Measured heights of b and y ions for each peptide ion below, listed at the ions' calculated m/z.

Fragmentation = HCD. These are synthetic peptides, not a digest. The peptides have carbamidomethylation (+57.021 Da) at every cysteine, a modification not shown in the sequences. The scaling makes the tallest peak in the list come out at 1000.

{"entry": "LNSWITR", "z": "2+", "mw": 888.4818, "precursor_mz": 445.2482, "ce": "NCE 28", "mass": [175.119,228.134,276.167,288.169,315.166,331.685,388.706,389.251,501.246,575.330,662.362,776.405], "abundance": [79,320,174,7,70,19,13,451,7,267,1000,432], "label": ["y1","b2","y2","y4++","b3","y5++","y6++","y3","b4","y4","y5","y6"]}

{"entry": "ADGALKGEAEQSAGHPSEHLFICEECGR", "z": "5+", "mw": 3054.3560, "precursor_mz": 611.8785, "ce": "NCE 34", "mass": [175.119,187.071,232.140,244.093,315.130,392.171,405.647,428.214,462.189,521.214,545.241,556.309,579.268,579.275,592.265,624.954,633.614,643.305,650.256,660.795,662.625,705.311,711.834,742.373,768.832,810.287,813.410,817.359,868.398,885.888,914.399,923.371,942.453,949.917,993.433,995.447,1070.439,1183.523,1320.582,1633.710], "abundance": [132,728,130,451,92,345,115,28,52,372,16,71,21,21,73,32,22,47,399,65,75,28,48,111,39,1000,49,393,61,36,120,565,40,58,101,34,491,118,45,55], "label": ["y1","b2","y2","b3","b4","y3","y6++","b5","y7++","y4","y13+++","b6","b18+++","b12++","y9++","b19+++","y16+++","b14++","y5","y10++","y17+++","y18+++","b15++","b8","y12++","y6","b9","y13++","b18++","y14++","y15++","y7","b10","y16++","y17++","y27+++","y8","y9","y10","y13"]}

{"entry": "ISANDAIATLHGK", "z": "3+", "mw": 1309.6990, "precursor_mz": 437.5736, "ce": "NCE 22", "mass": [147.113,171.100,201.123,204.134,227.642,272.160,278.166,313.685,341.193,370.227,386.203,405.745,454.277,463.259,501.230,520.280,555.325,555.799,572.267,582.804,599.315,626.362,685.352,739.446,756.389,810.483,857.436,925.510,1039.553], "abundance": [6,1,152,54,3,5,24,91,67,48,8,16,52,24,68,124,135,433,132,3,1000,346,17,89,3,30,2,25,12], "label": ["y1","y3++","b2","y2","y4++","b3","y5++","y6++","y3","y7++","b4","y8++","y4","y9++","b5","y10++","y5","y11++","b6","b12++","y12++","y6","b7","y7","b8","y8","b9","y9","y10"]}

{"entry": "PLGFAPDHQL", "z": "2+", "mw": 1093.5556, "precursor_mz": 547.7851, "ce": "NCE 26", "mass": [132.102,211.144,260.160,268.166,305.153,340.672,397.219,414.206,415.234,418.208,442.717,482.238,486.271,499.259,512.246,583.324,609.299,680.336,698.351,827.405,835.410,884.426,963.468,997.510], "abundance": [6,501,70,198,3,6,100,6,155,53,3,360,198,32,20,9,548,336,35,102,135,1000,5,249], "label": ["y1","b2","y2","b3","y5++","y6++","y3","y7++","b4","b8++","y8++","b9++","b5","y9++","y4","b6","y5","y6","b7","y7","b8","y8","b9","y9"]}

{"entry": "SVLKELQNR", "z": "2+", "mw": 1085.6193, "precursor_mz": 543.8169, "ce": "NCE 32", "mass": [175.119,187.108,289.162,300.192,394.225,417.220,450.767,500.301,530.305,659.347,787.442,900.526], "abundance": [331,467,59,86,256,154,448,98,411,1000,720,548], "label": ["y1","b2","y2","b3","y6++","y3","y7++","y8++","y4","y5","y6","y7"]}

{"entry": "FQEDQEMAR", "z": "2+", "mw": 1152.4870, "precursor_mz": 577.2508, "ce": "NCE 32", "mass": [175.119,246.156,276.134,377.197,405.177,503.717,506.239,520.204,634.298,749.325,878.367,1006.426], "abundance": [96,84,323,112,36,26,102,14,252,292,1000,69], "label": ["y1","y2","b2","y3","b3","y8++","y4","b4","y5","y6","y7","y8"]}

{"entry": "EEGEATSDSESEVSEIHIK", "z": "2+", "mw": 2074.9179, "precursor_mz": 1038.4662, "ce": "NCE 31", "mass": [147.113,259.092,260.197,316.114,397.256,445.157,510.340,516.194,639.382,704.273,726.414,730.349,780.873,816.392,825.483,880.913,909.424,954.525,1041.557,1170.600,1257.632,1372.659,1459.691,1560.739,1631.776,1817.840], "abundance": [143,227,226,209,1000,187,395,103,182,49,739,38,75,33,361,28,54,188,562,266,556,447,751,507,271,39], "label": ["y1","b2","y2","b3","y3","b4","y4","b5","y5","b7","y6","y13++","y14++","y15++","y7","y16++","y17++","y8","y9","y10","y11","y12","y13","y14","y15","y17"]}